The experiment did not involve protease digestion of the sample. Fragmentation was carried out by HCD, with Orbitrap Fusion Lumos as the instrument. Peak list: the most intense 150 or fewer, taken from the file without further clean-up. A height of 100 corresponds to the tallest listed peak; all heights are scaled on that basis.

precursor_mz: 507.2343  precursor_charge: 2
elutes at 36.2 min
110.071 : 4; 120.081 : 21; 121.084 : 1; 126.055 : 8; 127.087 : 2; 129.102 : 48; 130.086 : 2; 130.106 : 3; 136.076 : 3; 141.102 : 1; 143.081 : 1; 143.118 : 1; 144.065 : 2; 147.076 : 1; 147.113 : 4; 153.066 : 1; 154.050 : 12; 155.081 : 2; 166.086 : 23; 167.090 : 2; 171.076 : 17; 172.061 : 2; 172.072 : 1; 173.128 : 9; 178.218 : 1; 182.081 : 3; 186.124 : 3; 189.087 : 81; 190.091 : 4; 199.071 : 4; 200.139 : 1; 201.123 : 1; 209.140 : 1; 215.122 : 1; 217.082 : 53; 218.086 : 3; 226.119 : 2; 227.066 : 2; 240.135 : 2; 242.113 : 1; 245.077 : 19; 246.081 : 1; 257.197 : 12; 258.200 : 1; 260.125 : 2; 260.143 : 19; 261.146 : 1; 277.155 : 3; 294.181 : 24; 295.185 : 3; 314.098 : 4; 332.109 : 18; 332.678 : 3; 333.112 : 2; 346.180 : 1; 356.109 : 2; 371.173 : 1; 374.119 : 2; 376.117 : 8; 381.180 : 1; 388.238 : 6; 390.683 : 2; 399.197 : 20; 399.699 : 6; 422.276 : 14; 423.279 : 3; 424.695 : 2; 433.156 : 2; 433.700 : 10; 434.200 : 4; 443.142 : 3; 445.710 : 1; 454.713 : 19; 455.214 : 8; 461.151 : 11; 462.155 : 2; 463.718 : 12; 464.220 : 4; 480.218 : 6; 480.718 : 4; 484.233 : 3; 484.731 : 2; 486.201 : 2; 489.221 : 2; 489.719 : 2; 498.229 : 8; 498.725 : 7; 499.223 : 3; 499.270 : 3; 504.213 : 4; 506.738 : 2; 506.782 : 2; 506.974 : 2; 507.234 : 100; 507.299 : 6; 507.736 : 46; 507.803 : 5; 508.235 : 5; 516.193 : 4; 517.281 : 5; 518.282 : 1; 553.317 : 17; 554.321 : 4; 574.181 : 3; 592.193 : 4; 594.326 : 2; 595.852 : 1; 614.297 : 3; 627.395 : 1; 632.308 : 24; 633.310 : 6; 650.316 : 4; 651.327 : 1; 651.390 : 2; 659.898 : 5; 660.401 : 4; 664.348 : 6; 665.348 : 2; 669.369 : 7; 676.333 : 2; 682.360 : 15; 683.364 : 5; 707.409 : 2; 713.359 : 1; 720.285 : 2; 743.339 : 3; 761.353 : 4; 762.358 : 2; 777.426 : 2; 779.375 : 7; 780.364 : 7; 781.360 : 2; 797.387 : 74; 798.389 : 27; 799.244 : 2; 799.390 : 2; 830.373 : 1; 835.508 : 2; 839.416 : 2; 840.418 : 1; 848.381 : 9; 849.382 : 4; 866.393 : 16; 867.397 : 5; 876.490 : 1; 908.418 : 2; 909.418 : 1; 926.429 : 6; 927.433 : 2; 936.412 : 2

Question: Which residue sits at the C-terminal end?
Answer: Phenylalanine, F.

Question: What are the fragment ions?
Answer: 166.086 -> y1; 294.181 -> y2; 422.276 -> y3; 553.317 -> y4; 682.360 -> y5; 797.387 -> y6; 399.197 -> y6^2+; 926.429 -> y7; 463.718 -> y7^2+; 217.082 -> b2; 332.109 -> b3; 461.151 -> b4; 592.193 -> b5; 720.285 -> b6; 848.381 -> b7; 424.695 -> b7^2+; 277.155 -> y2-NH3; 664.348 -> y5-H2O; 332.678 -> y5-H2O^2+; 779.375 -> y6-H2O; 780.364 -> y6-NH3; 390.683 -> y6-NH3^2+; 908.418 -> y7-H2O; 454.713 -> y7-H2O^2+; 199.071 -> b2-H2O; 314.098 -> b3-H2O; 443.142 -> b4-H2O; 574.181 -> b5-H2O; 830.373 -> b7-H2O; 189.087 -> a2; 433.156 -> a4; 498.229 -> p-H2O^2+; 507.234 -> p^2+; 227.066 -> internal-ED-H2O; 245.077 -> internal-ED; 257.197 -> internal-KK; 260.143 -> internal-MK; 356.109 -> internal-EDE-H2O; 374.119 -> internal-EDE; 376.117 -> internal-DEM; 388.238 -> internal-MKK; 504.213 -> internal-DEMK; 517.281 -> internal-EMKK; 120.081 -> imm(F); 121.084 -> imm(F) M+1; 167.090 -> y1 M+1; 190.091 -> a2 M+1; 218.086 -> b2 M+1; 246.081 -> internal-ED M+1; 258.200 -> internal-KK M+1; 261.146 -> internal-MK M+1; 295.185 -> y2 M+1; 333.112 -> b3 M+1; 399.699 -> y6^2+ M+1; 423.279 -> y3 M+1; 455.214 -> y7-H2O^2+ M+1; 462.155 -> b4 M+1; 464.220 -> y7^2+ M+1; 507.736 -> p^2+ M+1; 508.235 -> p^2+ M+2; 518.282 -> internal-EMKK M+1; 554.321 -> y4 M+1; 665.348 -> y5-H2O M+1; 683.364 -> y5 M+1; 798.389 -> y6 M+1; 799.390 -> y6 M+2; 849.382 -> b7 M+1; 909.418 -> y7-H2O M+1; 927.433 -> y7 M+1

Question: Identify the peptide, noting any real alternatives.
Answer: SEDEMKKF (0.99)